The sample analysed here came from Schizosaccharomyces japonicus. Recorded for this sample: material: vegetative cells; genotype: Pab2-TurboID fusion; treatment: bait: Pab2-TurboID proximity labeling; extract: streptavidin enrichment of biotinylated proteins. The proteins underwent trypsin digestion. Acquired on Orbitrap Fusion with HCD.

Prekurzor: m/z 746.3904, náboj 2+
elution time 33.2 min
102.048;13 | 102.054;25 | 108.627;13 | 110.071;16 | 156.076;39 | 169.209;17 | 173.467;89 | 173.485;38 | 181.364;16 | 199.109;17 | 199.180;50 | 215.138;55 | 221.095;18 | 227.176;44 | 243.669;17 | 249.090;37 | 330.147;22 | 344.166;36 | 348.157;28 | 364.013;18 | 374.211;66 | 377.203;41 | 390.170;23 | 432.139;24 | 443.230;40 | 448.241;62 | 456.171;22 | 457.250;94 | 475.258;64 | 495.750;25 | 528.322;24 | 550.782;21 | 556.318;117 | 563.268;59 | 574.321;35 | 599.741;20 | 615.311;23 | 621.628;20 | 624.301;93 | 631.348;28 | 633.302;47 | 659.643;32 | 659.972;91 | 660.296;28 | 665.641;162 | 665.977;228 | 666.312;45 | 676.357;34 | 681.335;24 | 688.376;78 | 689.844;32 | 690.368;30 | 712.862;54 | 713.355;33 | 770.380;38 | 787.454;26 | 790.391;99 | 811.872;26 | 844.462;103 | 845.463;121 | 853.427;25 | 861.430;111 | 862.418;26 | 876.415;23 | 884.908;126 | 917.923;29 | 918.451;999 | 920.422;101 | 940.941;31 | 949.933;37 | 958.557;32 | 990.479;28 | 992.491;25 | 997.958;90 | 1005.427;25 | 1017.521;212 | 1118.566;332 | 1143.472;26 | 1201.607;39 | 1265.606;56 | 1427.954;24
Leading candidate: LLM(ox)TVGANIDATEK, almost certain
Explained intensity: 55%
Bonds covered: 11 of 13
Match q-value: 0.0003
Protein match: Translation initiation factor eIF4G (tif471, B6JZC5)
Position in protein: 1085-1098
Measured neutral mass: 1490.766 Da
Assignments:
- 102.054: E immonium
- 199.180: a2
- 221.095: internal M(ox)T-CO
- 227.176: b2
- 249.090: internal M(ox)T
- 330.147: internal M(ox)TV-H2O
- 348.157: internal M(ox)TV
- 374.211: b3
- 377.203: y3
- 448.241: y4
- 457.250: b4-H2O
- 475.258: b4
- 550.782: y11-H2O++
- 556.318: b5-H2O
- 563.268: y5
- 574.321: b5
- 624.301: y12-H2O++
- 631.348: b6
- 633.302: y12++
- 676.357: y6
- 681.335: y13-NH3++
- 689.844: y13++
- 790.391: y7
- 861.430: y8
- 918.451: y9
- 1017.521: y10
- 1118.566: y11
- 1201.607: y12-CH4SO
- 1265.606: y12